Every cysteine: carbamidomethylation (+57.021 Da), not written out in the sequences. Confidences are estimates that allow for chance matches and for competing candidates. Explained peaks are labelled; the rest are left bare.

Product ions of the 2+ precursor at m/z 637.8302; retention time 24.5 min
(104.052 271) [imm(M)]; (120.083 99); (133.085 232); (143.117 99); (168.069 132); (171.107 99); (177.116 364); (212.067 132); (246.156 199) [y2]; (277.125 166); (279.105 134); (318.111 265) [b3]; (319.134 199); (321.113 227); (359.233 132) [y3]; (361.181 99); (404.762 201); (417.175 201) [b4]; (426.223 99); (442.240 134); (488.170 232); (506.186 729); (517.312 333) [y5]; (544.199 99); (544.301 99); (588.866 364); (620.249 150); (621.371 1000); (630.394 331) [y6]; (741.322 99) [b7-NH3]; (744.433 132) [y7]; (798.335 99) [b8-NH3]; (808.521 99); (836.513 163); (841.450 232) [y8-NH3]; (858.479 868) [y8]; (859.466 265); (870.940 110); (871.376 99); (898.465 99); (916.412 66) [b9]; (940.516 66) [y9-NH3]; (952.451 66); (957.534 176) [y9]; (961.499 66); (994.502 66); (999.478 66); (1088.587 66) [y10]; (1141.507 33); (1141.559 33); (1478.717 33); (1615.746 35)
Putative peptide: ADMVNNLGTIAR (very strong)
Formula: C52H91N17O18S
Theoretical neutral mass: 1273.6449 Da
Mass error: +0.8 ppm
Explained intensity: 36%
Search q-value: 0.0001
Precursor neutral mass: 1273.646 Da
Order not fixed by the main ion series: A1-D2, G8-T9, A11-R12

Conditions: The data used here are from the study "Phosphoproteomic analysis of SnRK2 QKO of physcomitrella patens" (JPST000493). Experimental condition: organism: Physcomitrella patens. Protein cleavage by trypsin. Instrument: TripleTOF 5600.